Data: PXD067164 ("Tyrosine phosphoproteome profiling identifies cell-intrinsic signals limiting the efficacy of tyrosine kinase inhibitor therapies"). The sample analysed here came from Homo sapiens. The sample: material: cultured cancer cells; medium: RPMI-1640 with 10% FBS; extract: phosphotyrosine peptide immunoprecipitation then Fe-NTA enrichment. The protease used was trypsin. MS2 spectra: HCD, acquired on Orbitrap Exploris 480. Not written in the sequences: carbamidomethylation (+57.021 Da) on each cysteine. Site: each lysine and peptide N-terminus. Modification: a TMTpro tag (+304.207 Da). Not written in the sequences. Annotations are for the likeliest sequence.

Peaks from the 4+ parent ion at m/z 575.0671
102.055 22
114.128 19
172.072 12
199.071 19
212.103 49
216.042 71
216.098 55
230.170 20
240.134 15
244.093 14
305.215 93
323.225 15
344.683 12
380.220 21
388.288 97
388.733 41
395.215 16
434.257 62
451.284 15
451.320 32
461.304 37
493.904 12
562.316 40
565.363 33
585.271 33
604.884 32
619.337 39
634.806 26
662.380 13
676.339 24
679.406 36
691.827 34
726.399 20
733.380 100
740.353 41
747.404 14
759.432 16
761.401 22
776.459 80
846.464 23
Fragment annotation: y1 +K at 451.32 | y2 +N at 565.36 | y3 +N at 679.41 | y4 +P at 776.46 | y4++ at 388.73 | y5++ +K at 604.88 | y6++ +Y(+79.97) at 726.40 | b1 +E at 434.26 | b2 +Q at 562.32 | b3 +G at 619.34 | b4 +N at 733.38 | b5 +I at 846.46 | b7++ +Y(+79.97)K at 761.40 | y3-NH3 at 662.38 | y4-NH3 at 759.43 | y4-NH3++ at 380.22 | internal GN at 172.07 | internal PN at 212.10 | internal Y(+79.97)K at 676.34 | immonium E at 102.06 | immonium Y(ph) at 216.04 | intact tag at 305.22
Matches: {"EQGNIY(+79.97)KPNNK": "99%"}
Chemical formula: C80[13C]21H165N20[15N]6O31P
Explained intensity: 64%
Cleavages seen: 10 of 10
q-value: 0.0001
Protein: Caveolin-1 (CAV1, Q03135)